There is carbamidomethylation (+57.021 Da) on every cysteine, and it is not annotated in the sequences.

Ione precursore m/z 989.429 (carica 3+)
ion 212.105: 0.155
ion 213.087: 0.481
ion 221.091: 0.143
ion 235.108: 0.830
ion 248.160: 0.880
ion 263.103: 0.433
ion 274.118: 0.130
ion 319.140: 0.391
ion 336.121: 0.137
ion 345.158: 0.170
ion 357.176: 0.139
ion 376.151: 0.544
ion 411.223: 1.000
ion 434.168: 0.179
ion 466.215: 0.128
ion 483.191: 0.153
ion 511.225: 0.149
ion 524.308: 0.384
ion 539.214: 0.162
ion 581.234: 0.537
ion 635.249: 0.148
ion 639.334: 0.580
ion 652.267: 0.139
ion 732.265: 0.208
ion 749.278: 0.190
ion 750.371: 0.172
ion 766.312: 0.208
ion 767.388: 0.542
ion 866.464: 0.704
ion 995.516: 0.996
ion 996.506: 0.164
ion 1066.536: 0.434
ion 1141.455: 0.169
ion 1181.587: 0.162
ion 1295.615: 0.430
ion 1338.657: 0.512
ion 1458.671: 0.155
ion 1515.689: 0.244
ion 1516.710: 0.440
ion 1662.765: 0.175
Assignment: DFGNFANPDYYFGYDNAEVQDLYTK
How sure: 99%
Could also be: none close
Formula: C137H180N30O45; Calculated monoisotopic mass: 2965.2719 Da; Backbone bonds with an ion: 18 of 24; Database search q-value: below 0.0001
Matched peaks:
ion 212.105: 0.155 [int(NP)]
ion 213.087: 0.481 [int(PD)]
ion 221.091: 0.143 [int(GY)]
ion 235.108: 0.830 [a_2]
ion 248.160: 0.880 [y_2]
ion 263.103: 0.433 [b_2]
ion 274.118: 0.130 [n/a]
ion 319.140: 0.391 [int(FGN)]
ion 336.121: 0.137 [int(GYD)]
ion 345.158: 0.170 [n/a]
ion 357.176: 0.139 [int(EVQ)]
ion 376.151: 0.544 [int(PDY)]
ion 411.223: 1.000 [y_3]
ion 434.168: 0.179 [b_4]
ion 466.215: 0.128 [n/a]
ion 483.191: 0.153 [n/a]
ion 511.225: 0.149 [n/a]
ion 524.308: 0.384 [y_4]
ion 539.214: 0.162 [int(PDYY)]
ion 581.234: 0.537 [b_5]
ion 635.249: 0.148 [b_6-NH3]
ion 639.334: 0.580 [y_5]
ion 652.267: 0.139 [b_6]
ion 732.265: 0.208 [n/a]
ion 749.278: 0.190 [b_7-NH3]
ion 750.371: 0.172 [y_6-NH3]
ion 766.312: 0.208 [b_7]
ion 767.388: 0.542 [y_6]
ion 866.464: 0.704 [y_7]
ion 995.516: 0.996 [y_8]
ion 996.506: 0.164 [n/a]
ion 1066.536: 0.434 [y_9]
ion 1141.455: 0.169 [b_10]
ion 1181.587: 0.162 [n/a]
ion 1295.615: 0.430 [y_11]
ion 1338.657: 0.512 [n/a]
ion 1458.671: 0.155 [y_12]
ion 1515.689: 0.244 [y_13]
ion 1516.710: 0.440 [n/a]
ion 1662.765: 0.175 [y_14]

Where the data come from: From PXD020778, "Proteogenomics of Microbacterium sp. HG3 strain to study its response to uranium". Sample species: Microbacterium sp. Conditions of this sample: strain: HG3. Proteolytic enzyme: trypsin. Spectra were acquired on Q Exactive HF.